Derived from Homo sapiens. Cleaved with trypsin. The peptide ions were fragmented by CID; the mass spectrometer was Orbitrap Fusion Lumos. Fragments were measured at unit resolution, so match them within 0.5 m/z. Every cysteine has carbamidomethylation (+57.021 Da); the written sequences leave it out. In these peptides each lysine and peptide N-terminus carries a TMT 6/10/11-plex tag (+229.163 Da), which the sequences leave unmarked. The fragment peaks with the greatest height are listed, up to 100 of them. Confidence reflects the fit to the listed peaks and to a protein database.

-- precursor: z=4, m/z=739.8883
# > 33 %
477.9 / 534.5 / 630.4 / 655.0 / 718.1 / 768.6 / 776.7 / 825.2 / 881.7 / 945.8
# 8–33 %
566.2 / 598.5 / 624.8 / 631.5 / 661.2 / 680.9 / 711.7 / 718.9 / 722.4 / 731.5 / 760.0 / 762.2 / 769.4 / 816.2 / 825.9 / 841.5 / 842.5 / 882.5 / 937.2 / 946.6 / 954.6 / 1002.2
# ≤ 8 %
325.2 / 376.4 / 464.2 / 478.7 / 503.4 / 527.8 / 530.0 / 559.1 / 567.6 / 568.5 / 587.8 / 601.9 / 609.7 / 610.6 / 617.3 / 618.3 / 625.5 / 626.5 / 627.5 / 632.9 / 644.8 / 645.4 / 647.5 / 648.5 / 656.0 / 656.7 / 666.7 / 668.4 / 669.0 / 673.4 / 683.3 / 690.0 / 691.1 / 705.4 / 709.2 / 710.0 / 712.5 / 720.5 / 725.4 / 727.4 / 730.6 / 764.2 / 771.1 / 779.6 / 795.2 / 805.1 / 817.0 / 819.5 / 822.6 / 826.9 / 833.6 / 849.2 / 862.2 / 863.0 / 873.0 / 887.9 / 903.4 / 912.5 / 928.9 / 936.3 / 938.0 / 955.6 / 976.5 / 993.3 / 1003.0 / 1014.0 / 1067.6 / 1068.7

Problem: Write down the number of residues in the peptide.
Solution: 24 amino acid residues.

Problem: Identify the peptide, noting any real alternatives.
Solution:
1) DDAVPNLIQLITNSVEMHAYTVQR (confident)

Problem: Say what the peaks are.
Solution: {"y11++": 661.2, "y12++": 718.1, "y13++": 768.6, "y14++": 825.2, "y15++": 881.7, "y16++": 945.8, "y17++": 1002.2, "y20+++": 776.7, "b4": 630.4, "b5": 727.4, "b6": 841.5, "b7": 954.6, "b7++": 477.9, "b8": 1067.6, "b8++": 534.5, "b9++": 598.5, "b10++": 655.0, "b12++": 762.2, "y14-H2O++": 816.2, "b4 isotope": 631.5, "b7 isotope": 955.6}

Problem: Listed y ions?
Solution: y11, y12, y13, y14, y15, y16, y17 and y20.

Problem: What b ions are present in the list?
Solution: b4, b5, b6, b7, b8, b9, b10 and b12.

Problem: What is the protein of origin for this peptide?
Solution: AP-1 complex subunit gamma-1 (AP1G1, O43747), residues 435 to 458.